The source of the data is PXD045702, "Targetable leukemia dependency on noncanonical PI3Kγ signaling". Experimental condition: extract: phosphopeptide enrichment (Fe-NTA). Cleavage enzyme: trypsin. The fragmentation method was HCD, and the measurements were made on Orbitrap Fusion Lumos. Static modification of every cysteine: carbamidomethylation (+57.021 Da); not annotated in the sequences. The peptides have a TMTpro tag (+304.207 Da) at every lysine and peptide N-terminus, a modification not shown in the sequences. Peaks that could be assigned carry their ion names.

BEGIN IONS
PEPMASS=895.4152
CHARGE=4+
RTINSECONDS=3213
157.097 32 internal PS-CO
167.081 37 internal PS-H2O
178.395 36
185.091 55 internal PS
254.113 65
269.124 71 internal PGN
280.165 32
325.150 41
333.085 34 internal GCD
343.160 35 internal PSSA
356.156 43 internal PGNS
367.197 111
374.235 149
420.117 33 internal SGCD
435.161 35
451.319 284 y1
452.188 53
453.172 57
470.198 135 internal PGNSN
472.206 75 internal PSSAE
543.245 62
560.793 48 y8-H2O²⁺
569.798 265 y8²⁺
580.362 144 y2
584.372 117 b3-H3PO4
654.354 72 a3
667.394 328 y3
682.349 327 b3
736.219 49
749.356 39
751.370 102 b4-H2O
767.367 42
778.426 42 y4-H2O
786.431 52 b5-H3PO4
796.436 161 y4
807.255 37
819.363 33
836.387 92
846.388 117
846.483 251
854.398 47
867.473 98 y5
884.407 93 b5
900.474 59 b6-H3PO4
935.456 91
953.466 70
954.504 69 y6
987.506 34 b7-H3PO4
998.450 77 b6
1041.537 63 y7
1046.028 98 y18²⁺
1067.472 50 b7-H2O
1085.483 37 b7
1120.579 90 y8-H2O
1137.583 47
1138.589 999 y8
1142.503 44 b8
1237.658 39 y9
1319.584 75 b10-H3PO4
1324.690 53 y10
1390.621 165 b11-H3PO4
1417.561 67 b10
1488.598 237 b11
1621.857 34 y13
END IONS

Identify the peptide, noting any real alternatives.
- S(+79.97)PISDNSGCDAPGNSNPSLSVPSSAESEK (99%)

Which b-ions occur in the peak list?
b3, b5, b6, b7, b8, b10 and b11.

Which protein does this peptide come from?
Protein SCAF11 (SCAF11, Q99590), residues 338 to 366.

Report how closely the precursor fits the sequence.
The calculated m/z equals 895.4167; accordingly, the error equals -1.7 ppm.